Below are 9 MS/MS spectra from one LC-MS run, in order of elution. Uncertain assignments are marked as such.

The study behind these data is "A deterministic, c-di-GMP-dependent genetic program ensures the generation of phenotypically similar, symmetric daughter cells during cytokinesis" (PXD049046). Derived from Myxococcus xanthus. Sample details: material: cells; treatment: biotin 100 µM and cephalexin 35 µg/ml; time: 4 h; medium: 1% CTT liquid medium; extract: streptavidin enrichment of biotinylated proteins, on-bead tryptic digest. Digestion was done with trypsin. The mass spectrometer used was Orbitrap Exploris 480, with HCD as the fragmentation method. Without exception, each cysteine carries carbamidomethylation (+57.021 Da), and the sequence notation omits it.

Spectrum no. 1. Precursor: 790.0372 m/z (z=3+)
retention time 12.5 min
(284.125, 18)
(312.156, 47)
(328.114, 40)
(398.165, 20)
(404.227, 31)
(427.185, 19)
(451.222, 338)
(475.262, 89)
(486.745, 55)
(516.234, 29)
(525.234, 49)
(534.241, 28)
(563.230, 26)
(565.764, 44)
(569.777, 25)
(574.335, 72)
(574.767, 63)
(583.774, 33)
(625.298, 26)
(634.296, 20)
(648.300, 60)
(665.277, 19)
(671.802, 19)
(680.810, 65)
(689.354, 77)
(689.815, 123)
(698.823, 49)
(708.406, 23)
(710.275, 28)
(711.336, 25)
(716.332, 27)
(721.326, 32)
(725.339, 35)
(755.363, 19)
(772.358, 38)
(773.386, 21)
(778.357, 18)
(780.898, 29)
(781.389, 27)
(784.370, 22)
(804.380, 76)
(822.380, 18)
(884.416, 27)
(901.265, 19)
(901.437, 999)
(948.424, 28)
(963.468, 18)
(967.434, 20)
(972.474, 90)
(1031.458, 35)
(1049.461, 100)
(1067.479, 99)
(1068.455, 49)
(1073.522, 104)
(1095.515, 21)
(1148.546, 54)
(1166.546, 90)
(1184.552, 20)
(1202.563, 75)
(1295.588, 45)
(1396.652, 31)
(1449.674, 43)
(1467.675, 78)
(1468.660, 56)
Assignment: EAGASPHATSGTVETAPDDVATRQ
ID confidence: 99%
Formula: C96H154N30O40
Error: -1.7 ppm
Taxon: Myxococcus xanthus
Order not shown by the fragments: E1-A8, S10-T12, T22-Q24
Interpreted peaks:
(284.125, 18) int(APD)
(312.156, 47) unassigned
(328.114, 40) int(PDD)
(398.165, 20) b(5)-H2O
(404.227, 31) y(3)
(427.185, 19) int(PDDV)
(451.222, 338) y(8)++
(475.262, 89) y(4)
(486.745, 55) y(9)++
(516.234, 29) unassigned
(525.234, 49) b(12)-H2O++
(534.241, 28) b(12)++
(563.230, 26) unassigned
(565.764, 44) unassigned
(569.777, 25) unassigned
(574.335, 72) y(5)
(574.767, 63) b(13)-H2O++
(583.774, 33) b(13)++
(625.298, 26) unassigned
(634.296, 20) unassigned
(648.300, 60) b(14)++
(665.277, 19) unassigned
(671.802, 19) unassigned
(680.810, 65) unassigned
(689.354, 77) y(6)
(689.815, 123) b(15)-H2O++
(698.823, 49) b(15)++
(708.406, 23) unassigned
(710.275, 28) unassigned
(711.336, 25) unassigned
(716.332, 27) unassigned
(721.326, 32) b(8)
(725.339, 35) b(16)-H2O++
(755.363, 19) unassigned
(772.358, 38) unassigned
(773.386, 21) unassigned
(778.357, 18) unassigned
(780.898, 29) unassigned
(781.389, 27) unassigned
(784.370, 22) prec-NH3+++
(804.380, 76) y(7)
(822.380, 18) b(9)
(884.416, 27) y(8)-NH3
(901.265, 19) unassigned
(901.437, 999) y(8)
(948.424, 28) b(11)-H2O
(963.468, 18) unassigned
(967.434, 20) unassigned
(972.474, 90) y(9)
(1031.458, 35) unassigned
(1049.461, 100) b(12)-H2O
(1067.479, 99) b(12)
(1068.455, 49) unassigned
(1073.522, 104) y(10)
(1095.515, 21) unassigned
(1148.546, 54) b(13)-H2O
(1166.546, 90) b(13)
(1184.552, 20) y(11)-H2O
(1202.563, 75) y(11)
(1295.588, 45) b(14)
(1396.652, 31) b(15)
(1449.674, 43) b(16)-H2O
(1467.675, 78) b(16)
(1468.660, 56) unassigned

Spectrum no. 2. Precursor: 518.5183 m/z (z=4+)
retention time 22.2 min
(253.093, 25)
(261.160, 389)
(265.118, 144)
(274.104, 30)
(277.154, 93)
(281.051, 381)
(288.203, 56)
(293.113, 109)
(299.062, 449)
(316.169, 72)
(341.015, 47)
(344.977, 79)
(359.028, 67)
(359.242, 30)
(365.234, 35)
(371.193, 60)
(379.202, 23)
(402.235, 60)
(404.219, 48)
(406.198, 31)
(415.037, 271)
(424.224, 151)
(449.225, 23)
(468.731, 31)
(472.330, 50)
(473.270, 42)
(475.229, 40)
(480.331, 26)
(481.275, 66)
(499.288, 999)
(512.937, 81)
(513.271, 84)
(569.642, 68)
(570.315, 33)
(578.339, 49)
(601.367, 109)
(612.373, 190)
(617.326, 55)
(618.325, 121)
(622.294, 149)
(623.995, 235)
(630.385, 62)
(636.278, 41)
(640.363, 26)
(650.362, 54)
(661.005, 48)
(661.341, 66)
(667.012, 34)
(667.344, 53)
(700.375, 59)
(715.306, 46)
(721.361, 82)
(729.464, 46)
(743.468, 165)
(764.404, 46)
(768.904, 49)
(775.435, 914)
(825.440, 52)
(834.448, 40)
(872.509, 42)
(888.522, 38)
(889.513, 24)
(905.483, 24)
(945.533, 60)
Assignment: AEYGLHDEPISEKEILAR isolated at M+1
ID confidence: 45%
Alternative assignments: AEYGLHDEPISEKELLAR isolated at M+1 [45%]
The sequence fits with Ile and with Leu.
Interpreted peaks (first sequence):
(253.093, 25) unassigned
(261.160, 389) unassigned
(265.118, 144) unassigned
(274.104, 30) unassigned
(277.154, 93) unassigned
(281.051, 381) unassigned
(288.203, 56) unassigned
(293.113, 109) unassigned
(299.062, 449) unassigned
(316.169, 72) unassigned
(341.015, 47) unassigned
(344.977, 79) unassigned
(359.028, 67) unassigned
(359.242, 30) y(3)
(365.234, 35) y(6)++
(371.193, 60) unassigned
(379.202, 23) unassigned
(402.235, 60) unassigned
(404.219, 48) unassigned
(406.198, 31) unassigned
(415.037, 271) unassigned
(424.224, 151) unassigned
(449.225, 23) unassigned
(468.731, 31) unassigned
(472.330, 50) y(4)
(473.270, 42) y(8)++
(475.229, 40) unassigned
(480.331, 26) unassigned
(481.275, 66) unassigned
(499.288, 999) unassigned
(512.937, 81) y(13)+++
(513.271, 84) y(13)+++ 13C
(569.642, 68) y(15)+++
(570.315, 33) unassigned
(578.339, 49) y(10)++
(601.367, 109) y(5)
(612.373, 190) unassigned
(617.326, 55) unassigned
(618.325, 121) unassigned
(622.294, 149) unassigned
(623.995, 235) y(16)+++
(630.385, 62) unassigned
(636.278, 41) unassigned
(640.363, 26) unassigned
(650.362, 54) unassigned
(661.005, 48) unassigned
(661.341, 66) unassigned
(667.012, 34) y(17)+++
(667.344, 53) y(17)+++ 13C
(700.375, 59) y(12)++
(715.306, 46) unassigned
(721.361, 82) unassigned
(729.464, 46) y(6)
(743.468, 165) unassigned
(764.404, 46) unassigned
(768.904, 49) y(13)++
(775.435, 914) unassigned
(825.440, 52) y(14)++
(834.448, 40) unassigned
(872.509, 42) unassigned
(888.522, 38) unassigned
(889.513, 24) unassigned
(905.483, 24) unassigned
(945.533, 60) y(8)

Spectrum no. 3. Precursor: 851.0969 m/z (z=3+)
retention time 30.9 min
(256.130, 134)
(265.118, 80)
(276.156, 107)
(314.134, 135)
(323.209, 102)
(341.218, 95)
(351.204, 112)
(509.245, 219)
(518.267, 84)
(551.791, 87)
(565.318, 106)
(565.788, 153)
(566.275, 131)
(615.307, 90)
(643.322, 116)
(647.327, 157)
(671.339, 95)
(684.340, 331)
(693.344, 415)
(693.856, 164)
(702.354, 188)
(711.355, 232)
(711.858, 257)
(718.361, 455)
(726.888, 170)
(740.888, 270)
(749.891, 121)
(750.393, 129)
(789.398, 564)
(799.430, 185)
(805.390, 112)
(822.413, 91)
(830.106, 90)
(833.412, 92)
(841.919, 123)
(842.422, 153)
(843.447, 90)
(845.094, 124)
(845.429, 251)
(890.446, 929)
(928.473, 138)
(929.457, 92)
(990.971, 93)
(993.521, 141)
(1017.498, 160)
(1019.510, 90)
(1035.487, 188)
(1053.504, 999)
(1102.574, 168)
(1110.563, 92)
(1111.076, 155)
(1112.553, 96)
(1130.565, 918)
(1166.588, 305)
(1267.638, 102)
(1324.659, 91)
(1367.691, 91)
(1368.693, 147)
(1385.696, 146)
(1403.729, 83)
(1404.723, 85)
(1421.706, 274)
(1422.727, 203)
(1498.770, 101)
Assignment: TTEPHPK(+226.08)LPGTIYTAAEEIEK
ID confidence: 85%
Formula: C114H179N27O37S
Error: +0.5 ppm
Order not shown by the fragments: T1-E3, P4-H5, P6-K7, E17-I19, E20-K21
Interpreted peaks:
(256.130, 134) int(PGT)
(265.118, 80) int(YT)
(276.156, 107) y(2)
(314.134, 135) b(3)-H2O
(323.209, 102) unassigned
(341.218, 95) unassigned
(351.204, 112) unassigned
(509.245, 219) b(7)++
(518.267, 84) unassigned
(551.791, 87) unassigned
(565.318, 106) int(PK(+226.08)L)
(565.788, 153) b(8)++
(566.275, 131) unassigned
(615.307, 90) unassigned
(643.322, 116) unassigned
(647.327, 157) y(5)
(671.339, 95) unassigned
(684.340, 331) b(11)-H2O++
(693.344, 415) b(11)++
(693.856, 164) unassigned
(702.354, 188) y(13)-H2O++
(711.355, 232) y(13)++
(711.858, 257) y(13)++ 13C
(718.361, 455) y(6)
(726.888, 170) unassigned
(740.888, 270) b(12)-H2O++
(749.891, 121) b(12)++
(750.393, 129) b(12)++ 13C
(789.398, 564) y(7)
(799.430, 185) int(PHPK(+226.08)L)
(805.390, 112) unassigned
(822.413, 91) b(13)-H2O++
(830.106, 90) unassigned
(833.412, 92) unassigned
(841.919, 123) unassigned
(842.422, 153) unassigned
(843.447, 90) unassigned
(845.094, 124) prec-H2O+++
(845.429, 251) prec-NH3+++
(890.446, 929) y(8)
(928.473, 138) unassigned
(929.457, 92) unassigned
(990.971, 93) unassigned
(993.521, 141) y(16)++
(1017.498, 160) b(7)
(1019.510, 90) unassigned
(1035.487, 188) y(9)-H2O
(1053.504, 999) y(9)
(1102.574, 168) a(8)
(1110.563, 92) y(18)++
(1111.076, 155) unassigned
(1112.553, 96) b(8)-H2O
(1130.565, 918) b(8)
(1166.588, 305) y(10)
(1267.638, 102) y(11)
(1324.659, 91) y(12)
(1367.691, 91) b(11)-H2O
(1368.693, 147) b(11)-H2O 13C
(1385.696, 146) b(11)
(1403.729, 83) y(13)-H2O
(1404.723, 85) y(13)-H2O 13C
(1421.706, 274) y(13)
(1422.727, 203) unassigned
(1498.770, 101) b(12)

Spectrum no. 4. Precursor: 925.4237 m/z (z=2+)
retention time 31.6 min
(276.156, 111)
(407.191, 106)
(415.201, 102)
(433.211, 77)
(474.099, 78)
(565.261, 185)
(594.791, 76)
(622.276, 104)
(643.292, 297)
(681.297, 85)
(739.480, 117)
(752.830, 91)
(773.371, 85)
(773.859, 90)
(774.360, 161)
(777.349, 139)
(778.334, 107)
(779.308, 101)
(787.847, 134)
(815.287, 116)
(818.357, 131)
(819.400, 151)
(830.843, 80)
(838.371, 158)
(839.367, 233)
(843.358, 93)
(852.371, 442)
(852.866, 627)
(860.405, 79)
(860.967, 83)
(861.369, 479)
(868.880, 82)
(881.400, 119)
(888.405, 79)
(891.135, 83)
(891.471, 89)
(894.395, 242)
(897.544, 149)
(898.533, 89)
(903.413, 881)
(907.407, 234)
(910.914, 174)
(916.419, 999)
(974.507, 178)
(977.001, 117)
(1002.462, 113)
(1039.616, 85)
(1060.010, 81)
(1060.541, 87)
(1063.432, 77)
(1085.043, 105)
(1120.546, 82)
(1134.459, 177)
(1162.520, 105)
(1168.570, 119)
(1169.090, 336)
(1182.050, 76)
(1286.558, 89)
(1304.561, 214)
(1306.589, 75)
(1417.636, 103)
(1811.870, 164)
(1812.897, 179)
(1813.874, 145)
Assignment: ITMSLGIATFPDSAMEK and a calcium ion in place of two protons (+37.947 Da), position not fixed by the fragments
ID confidence: 90%
Taxon: Myxococcus xanthus
Interpreted peaks:
(276.156, 111) y(2)
(407.191, 106) y(3)
(415.201, 102) b(4)-H2O
(433.211, 77) b(4)
(474.099, 78) unassigned
(565.261, 185) y(5)
(594.791, 76) unassigned
(622.276, 104) unassigned
(643.292, 297) unassigned
(681.297, 85) unassigned
(739.480, 117) unassigned
(752.830, 91) y(14)++
(773.371, 85) unassigned
(773.859, 90) unassigned
(774.360, 161) unassigned
(777.349, 139) unassigned
(778.334, 107) unassigned
(779.308, 101) unassigned
(787.847, 134) unassigned
(815.287, 116) y(7)
(818.357, 131) y(15)++
(819.400, 151) unassigned
(830.843, 80) unassigned
(838.371, 158) unassigned
(839.367, 233) unassigned
(843.358, 93) unassigned
(852.371, 442) unassigned
(852.866, 627) unassigned
(860.405, 79) unassigned
(860.967, 83) unassigned
(861.369, 479) unassigned
(868.880, 82) y(16)++
(881.400, 119) unassigned
(888.405, 79) unassigned
(891.135, 83) unassigned
(891.471, 89) unassigned
(894.395, 242) unassigned
(897.544, 149) unassigned
(898.533, 89) unassigned
(903.413, 881) unassigned
(907.407, 234) unassigned
(910.914, 174) unassigned
(916.419, 999) prec-H2O++
(974.507, 178) unassigned
(977.001, 117) unassigned
(1002.462, 113) unassigned
(1039.616, 85) unassigned
(1060.010, 81) unassigned
(1060.541, 87) unassigned
(1063.432, 77) unassigned
(1085.043, 105) unassigned
(1120.546, 82) unassigned
(1134.459, 177) y(10)
(1162.520, 105) unassigned
(1168.570, 119) unassigned
(1169.090, 336) unassigned
(1182.050, 76) unassigned
(1286.558, 89) y(12)-H2O
(1304.561, 214) y(12)
(1306.589, 75) unassigned
(1417.636, 103) y(13)
(1811.870, 164) unassigned
(1812.897, 179) unassigned
(1813.874, 145) unassigned

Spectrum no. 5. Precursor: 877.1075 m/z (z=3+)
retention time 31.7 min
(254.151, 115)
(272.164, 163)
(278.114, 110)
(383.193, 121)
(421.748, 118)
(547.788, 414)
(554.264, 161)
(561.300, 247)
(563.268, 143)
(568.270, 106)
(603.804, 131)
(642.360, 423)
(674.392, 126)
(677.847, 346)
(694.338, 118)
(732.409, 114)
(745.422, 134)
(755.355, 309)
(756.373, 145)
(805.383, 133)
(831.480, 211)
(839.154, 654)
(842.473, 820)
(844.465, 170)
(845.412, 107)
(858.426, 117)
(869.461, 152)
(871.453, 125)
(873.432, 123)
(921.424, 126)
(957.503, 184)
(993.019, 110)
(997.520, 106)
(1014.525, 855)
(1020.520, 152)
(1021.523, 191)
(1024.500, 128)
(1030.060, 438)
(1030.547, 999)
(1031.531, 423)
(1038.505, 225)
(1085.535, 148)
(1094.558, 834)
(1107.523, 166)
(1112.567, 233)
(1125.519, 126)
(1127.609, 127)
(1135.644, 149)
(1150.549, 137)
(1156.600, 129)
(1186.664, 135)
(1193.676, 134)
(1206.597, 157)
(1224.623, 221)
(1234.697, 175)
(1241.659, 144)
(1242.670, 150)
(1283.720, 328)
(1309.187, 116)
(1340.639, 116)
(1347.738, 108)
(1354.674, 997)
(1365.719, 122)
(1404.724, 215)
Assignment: HLFGEGNPSVSVYNLGDPALTVDAR isolated at M+1
ID confidence: 85%
Formula: C116H178N32O38
Order not shown by the fragments: H1-N7, P8-V10, T21-R25
Interpreted peaks:
(254.151, 115) unassigned
(272.164, 163) unassigned
(278.114, 110) unassigned
(383.193, 121) int(LGDP)
(421.748, 118) y(8)++
(547.788, 414) unassigned
(554.264, 161) b(11)-H2O++
(561.300, 247) y(5)
(563.268, 143) b(11)++
(568.270, 106) unassigned
(603.804, 131) b(12)-H2O++
(642.360, 423) unassigned
(674.392, 126) y(6)
(677.847, 346) unassigned
(694.338, 118) b(13)++
(732.409, 114) unassigned
(745.422, 134) y(7)
(755.355, 309) b(7)
(756.373, 145) unassigned
(805.383, 133) unassigned
(831.480, 211) unassigned
(839.154, 654) unassigned
(842.473, 820) y(8)
(844.465, 170) unassigned
(845.412, 107) unassigned
(858.426, 117) unassigned
(869.461, 152) unassigned
(871.453, 125) unassigned
(873.432, 123) unassigned
(921.424, 126) b(9)-H2O
(957.503, 184) y(9)
(993.019, 110) unassigned
(997.520, 106) unassigned
(1014.525, 855) y(10)
(1020.520, 152) unassigned
(1021.523, 191) unassigned
(1024.500, 128) unassigned
(1030.060, 438) unassigned
(1030.547, 999) unassigned
(1031.531, 423) unassigned
(1038.505, 225) b(10)
(1085.535, 148) unassigned
(1094.558, 834) unassigned
(1107.523, 166) b(11)-H2O
(1112.567, 233) unassigned
(1125.519, 126) b(11)
(1127.609, 127) y(11)
(1135.644, 149) unassigned
(1150.549, 137) unassigned
(1156.600, 129) unassigned
(1186.664, 135) unassigned
(1193.676, 134) unassigned
(1206.597, 157) b(12)-H2O
(1224.623, 221) b(12)
(1234.697, 175) unassigned
(1241.659, 144) y(12)
(1242.670, 150) y(12) 13C
(1283.720, 328) unassigned
(1309.187, 116) unassigned
(1340.639, 116) unassigned
(1347.738, 108) unassigned
(1354.674, 997) unassigned
(1365.719, 122) unassigned
(1404.724, 215) y(13)

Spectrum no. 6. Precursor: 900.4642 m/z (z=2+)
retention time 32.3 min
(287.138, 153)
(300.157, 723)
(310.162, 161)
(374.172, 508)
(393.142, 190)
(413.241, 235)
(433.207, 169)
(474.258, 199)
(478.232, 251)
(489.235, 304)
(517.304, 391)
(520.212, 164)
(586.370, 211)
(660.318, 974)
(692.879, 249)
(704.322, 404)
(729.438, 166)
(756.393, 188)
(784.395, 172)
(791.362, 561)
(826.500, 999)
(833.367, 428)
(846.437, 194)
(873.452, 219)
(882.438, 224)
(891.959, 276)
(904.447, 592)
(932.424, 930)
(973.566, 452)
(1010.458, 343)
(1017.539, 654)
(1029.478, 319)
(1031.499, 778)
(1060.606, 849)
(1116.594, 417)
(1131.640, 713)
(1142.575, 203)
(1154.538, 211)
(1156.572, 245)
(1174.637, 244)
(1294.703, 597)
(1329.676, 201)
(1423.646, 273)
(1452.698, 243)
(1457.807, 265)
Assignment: GLN(+0.98)GYYASFPLVLQEK
ID confidence: 90%
Formula: C85H126N18O25
Error: -0.2 ppm
Order not shown by the fragments: G1-Y5, L11-V12, L13-K16
Interpreted peaks:
(287.138, 153) unassigned
(300.157, 723) unassigned
(310.162, 161) unassigned
(374.172, 508) unassigned
(393.142, 190) unassigned
(413.241, 235) unassigned
(433.207, 169) unassigned
(474.258, 199) unassigned
(478.232, 251) unassigned
(489.235, 304) unassigned
(517.304, 391) y(4)
(520.212, 164) unassigned
(586.370, 211) unassigned
(660.318, 974) unassigned
(692.879, 249) unassigned
(704.322, 404) unassigned
(729.438, 166) y(6)
(756.393, 188) unassigned
(784.395, 172) unassigned
(791.362, 561) unassigned
(826.500, 999) y(7)
(833.367, 428) unassigned
(846.437, 194) unassigned
(873.452, 219) unassigned
(882.438, 224) unassigned
(891.959, 276) prec-NH3++
(904.447, 592) unassigned
(932.424, 930) unassigned
(973.566, 452) y(8)
(1010.458, 343) unassigned
(1017.539, 654) unassigned
(1029.478, 319) unassigned
(1031.499, 778) unassigned
(1060.606, 849) y(9)
(1116.594, 417) unassigned
(1131.640, 713) y(10)
(1142.575, 203) unassigned
(1154.538, 211) unassigned
(1156.572, 245) unassigned
(1174.637, 244) unassigned
(1294.703, 597) y(11)
(1329.676, 201) unassigned
(1423.646, 273) unassigned
(1452.698, 243) unassigned
(1457.807, 265) unassigned

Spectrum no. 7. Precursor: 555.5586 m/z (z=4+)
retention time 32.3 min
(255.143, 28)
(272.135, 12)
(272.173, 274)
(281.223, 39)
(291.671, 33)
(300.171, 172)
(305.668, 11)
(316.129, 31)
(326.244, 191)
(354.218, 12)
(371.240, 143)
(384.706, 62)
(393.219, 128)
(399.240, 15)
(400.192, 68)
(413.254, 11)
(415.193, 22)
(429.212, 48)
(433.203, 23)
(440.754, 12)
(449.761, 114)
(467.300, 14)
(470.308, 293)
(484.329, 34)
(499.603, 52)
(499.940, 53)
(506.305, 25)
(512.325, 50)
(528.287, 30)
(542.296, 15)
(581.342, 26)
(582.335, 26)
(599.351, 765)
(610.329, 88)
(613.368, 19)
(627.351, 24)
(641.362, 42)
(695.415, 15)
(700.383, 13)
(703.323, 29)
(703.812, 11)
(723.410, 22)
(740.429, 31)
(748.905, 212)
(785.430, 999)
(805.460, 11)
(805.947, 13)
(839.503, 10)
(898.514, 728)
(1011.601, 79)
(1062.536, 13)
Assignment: DRQPLIPERPIK(+226.08)DIFR
ID confidence: 30%
Interpreted peaks:
(255.143, 28) unassigned
(272.135, 12) b(2)
(272.173, 274) unassigned
(281.223, 39) unassigned
(291.671, 33) unassigned
(300.171, 172) unassigned
(305.668, 11) b(5)++
(316.129, 31) unassigned
(326.244, 191) unassigned
(354.218, 12) unassigned
(371.240, 143) unassigned
(384.706, 62) unassigned
(393.219, 128) unassigned
(399.240, 15) unassigned
(400.192, 68) b(3)
(413.254, 11) unassigned
(415.193, 22) unassigned
(429.212, 48) unassigned
(433.203, 23) unassigned
(440.754, 12) unassigned
(449.761, 114) unassigned
(467.300, 14) unassigned
(470.308, 293) unassigned
(484.329, 34) unassigned
(499.603, 52) y(10)+++
(499.940, 53) y(10)+++ 13C
(506.305, 25) unassigned
(512.325, 50) unassigned
(528.287, 30) unassigned
(542.296, 15) unassigned
(581.342, 26) unassigned
(582.335, 26) a(5)
(599.351, 765) unassigned
(610.329, 88) b(5)
(613.368, 19) unassigned
(627.351, 24) y(8)-NH3++
(641.362, 42) unassigned
(695.415, 15) a(6)
(700.383, 13) y(9)++
(703.323, 29) unassigned
(703.812, 11) unassigned
(723.410, 22) b(6)
(740.429, 31) unassigned
(748.905, 212) y(10)++
(785.430, 999) unassigned
(805.460, 11) unassigned
(805.947, 13) unassigned
(839.503, 10) unassigned
(898.514, 728) unassigned
(1011.601, 79) unassigned
(1062.536, 13) unassigned

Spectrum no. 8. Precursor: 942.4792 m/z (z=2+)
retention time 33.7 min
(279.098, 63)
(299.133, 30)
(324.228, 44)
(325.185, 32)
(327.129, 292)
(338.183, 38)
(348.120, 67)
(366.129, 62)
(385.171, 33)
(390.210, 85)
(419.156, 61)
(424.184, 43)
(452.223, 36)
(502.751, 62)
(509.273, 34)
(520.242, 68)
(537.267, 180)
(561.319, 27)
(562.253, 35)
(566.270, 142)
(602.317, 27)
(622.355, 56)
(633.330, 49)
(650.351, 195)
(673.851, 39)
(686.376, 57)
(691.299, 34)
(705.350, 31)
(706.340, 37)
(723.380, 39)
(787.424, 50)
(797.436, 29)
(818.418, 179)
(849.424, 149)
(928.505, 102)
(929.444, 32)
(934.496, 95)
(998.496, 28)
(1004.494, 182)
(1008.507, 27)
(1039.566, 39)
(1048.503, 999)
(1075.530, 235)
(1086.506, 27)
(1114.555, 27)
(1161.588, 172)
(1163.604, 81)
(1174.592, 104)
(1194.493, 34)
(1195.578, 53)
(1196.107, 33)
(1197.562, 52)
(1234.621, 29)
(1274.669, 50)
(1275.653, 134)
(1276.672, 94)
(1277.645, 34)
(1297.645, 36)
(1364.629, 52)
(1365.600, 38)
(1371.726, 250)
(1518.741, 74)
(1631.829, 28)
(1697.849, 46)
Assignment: SVPDNPIIPFIEGDGTGR
ID confidence: 90%
Formula: C83H130N22O28
Error: +0.7 ppm
Order not shown by the fragments: S1-V2, P3-N5, P9-I11, G13-D14, G15-R18
Interpreted peaks:
(279.098, 63) unassigned
(299.133, 30) unassigned
(324.228, 44) int(PII)
(325.185, 32) int(NPI)
(327.129, 292) int(PDN)
(338.183, 38) unassigned
(348.120, 67) unassigned
(366.129, 62) unassigned
(385.171, 33) unassigned
(390.210, 85) y(4)
(419.156, 61) unassigned
(424.184, 43) int(PDNP)
(452.223, 36) unassigned
(502.751, 62) unassigned
(509.273, 34) unassigned
(520.242, 68) unassigned
(537.267, 180) int(PDNPI)
(561.319, 27) unassigned
(562.253, 35) y(6)
(566.270, 142) unassigned
(602.317, 27) unassigned
(622.355, 56) unassigned
(633.330, 49) unassigned
(650.351, 195) int(PDNPII)
(673.851, 39) unassigned
(686.376, 57) y(13)++
(691.299, 34) y(7)
(705.350, 31) b(7)-H2O
(706.340, 37) b(7)-NH3
(723.380, 39) unassigned
(787.424, 50) unassigned
(797.436, 29) unassigned
(818.418, 179) unassigned
(849.424, 149) y(16)++
(928.505, 102) unassigned
(929.444, 32) unassigned
(934.496, 95) unassigned
(998.496, 28) unassigned
(1004.494, 182) unassigned
(1008.507, 27) unassigned
(1039.566, 39) unassigned
(1048.503, 999) y(10)
(1075.530, 235) unassigned
(1086.506, 27) unassigned
(1114.555, 27) unassigned
(1161.588, 172) y(11)
(1163.604, 81) unassigned
(1174.592, 104) unassigned
(1194.493, 34) unassigned
(1195.578, 53) unassigned
(1196.107, 33) unassigned
(1197.562, 52) unassigned
(1234.621, 29) unassigned
(1274.669, 50) y(12)
(1275.653, 134) unassigned
(1276.672, 94) unassigned
(1277.645, 34) unassigned
(1297.645, 36) unassigned
(1364.629, 52) unassigned
(1365.600, 38) unassigned
(1371.726, 250) y(13)
(1518.741, 74) unassigned
(1631.829, 28) unassigned
(1697.849, 46) y(16)

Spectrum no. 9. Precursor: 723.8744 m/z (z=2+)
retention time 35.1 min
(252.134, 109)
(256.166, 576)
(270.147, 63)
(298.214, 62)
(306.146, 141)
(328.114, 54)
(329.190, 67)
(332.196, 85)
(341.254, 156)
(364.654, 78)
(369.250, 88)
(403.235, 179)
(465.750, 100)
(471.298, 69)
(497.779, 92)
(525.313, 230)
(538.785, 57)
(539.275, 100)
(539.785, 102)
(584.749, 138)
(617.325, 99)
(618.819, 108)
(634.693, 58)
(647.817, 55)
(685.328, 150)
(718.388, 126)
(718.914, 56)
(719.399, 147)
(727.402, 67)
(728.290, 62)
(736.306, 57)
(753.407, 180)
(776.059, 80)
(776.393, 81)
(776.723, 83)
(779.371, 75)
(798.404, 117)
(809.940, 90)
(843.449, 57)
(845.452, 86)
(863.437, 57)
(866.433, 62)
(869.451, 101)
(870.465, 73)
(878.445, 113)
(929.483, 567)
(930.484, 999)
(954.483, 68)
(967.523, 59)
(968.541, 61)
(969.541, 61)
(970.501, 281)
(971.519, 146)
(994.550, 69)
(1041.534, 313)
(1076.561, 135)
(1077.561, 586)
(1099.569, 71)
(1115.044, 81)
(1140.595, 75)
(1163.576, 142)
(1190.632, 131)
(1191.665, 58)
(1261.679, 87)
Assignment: AAYVATAIAEYFR isolated at M+1
ID confidence: 90%
Formula: C68H100N16O19
Taxon: Myxococcus xanthus
Order not shown by the fragments: A1-Y3, A9-R13
Interpreted peaks:
(252.134, 109) unassigned
(256.166, 576) unassigned
(270.147, 63) unassigned
(298.214, 62) unassigned
(306.146, 141) b(3)
(328.114, 54) unassigned
(329.190, 67) unassigned
(332.196, 85) unassigned
(341.254, 156) unassigned
(364.654, 78) unassigned
(369.250, 88) unassigned
(403.235, 179) unassigned
(465.750, 100) unassigned
(471.298, 69) unassigned
(497.779, 92) unassigned
(525.313, 230) unassigned
(538.785, 57) unassigned
(539.275, 100) unassigned
(539.785, 102) unassigned
(584.749, 138) unassigned
(617.325, 99) unassigned
(618.819, 108) unassigned
(634.693, 58) unassigned
(647.817, 55) unassigned
(685.328, 150) y(5)
(718.388, 126) unassigned
(718.914, 56) unassigned
(719.399, 147) unassigned
(727.402, 67) unassigned
(728.290, 62) unassigned
(736.306, 57) unassigned
(753.407, 180) unassigned
(776.059, 80) unassigned
(776.393, 81) unassigned
(776.723, 83) unassigned
(779.371, 75) unassigned
(798.404, 117) y(6)
(809.940, 90) unassigned
(843.449, 57) unassigned
(845.452, 86) unassigned
(863.437, 57) unassigned
(866.433, 62) unassigned
(869.451, 101) y(7)
(870.465, 73) unassigned
(878.445, 113) unassigned
(929.483, 567) unassigned
(930.484, 999) unassigned
(954.483, 68) unassigned
(967.523, 59) unassigned
(968.541, 61) unassigned
(969.541, 61) unassigned
(970.501, 281) y(8)
(971.519, 146) unassigned
(994.550, 69) unassigned
(1041.534, 313) y(9)
(1076.561, 135) unassigned
(1077.561, 586) unassigned
(1099.569, 71) unassigned
(1115.044, 81) unassigned
(1140.595, 75) y(10)
(1163.576, 142) unassigned
(1190.632, 131) unassigned
(1191.665, 58) unassigned
(1261.679, 87) unassigned